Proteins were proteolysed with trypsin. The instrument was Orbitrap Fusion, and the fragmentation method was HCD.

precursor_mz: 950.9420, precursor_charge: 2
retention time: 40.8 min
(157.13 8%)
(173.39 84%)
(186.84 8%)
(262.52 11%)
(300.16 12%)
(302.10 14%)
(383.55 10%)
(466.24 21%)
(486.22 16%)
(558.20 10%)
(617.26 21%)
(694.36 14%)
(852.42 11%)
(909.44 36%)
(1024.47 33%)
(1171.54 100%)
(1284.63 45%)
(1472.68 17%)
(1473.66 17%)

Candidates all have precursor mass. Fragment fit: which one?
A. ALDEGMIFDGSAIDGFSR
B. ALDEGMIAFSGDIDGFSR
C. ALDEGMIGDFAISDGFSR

Answer: A
Ion matches (b and y): 11 for A, 8 for B and 8 for C.

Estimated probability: 0.99
What each peak is: {"y11": 1171.54, "y12": 1284.63, "y9": 909.44, "y10": 1024.47, "b6": 617.26, "y4": 466.24, "y14": 1472.68, "b5": 486.22, "y6": 694.36, "DEG internal": 302.10, "b3": 300.16, "y8": 852.42, "a2": 157.13}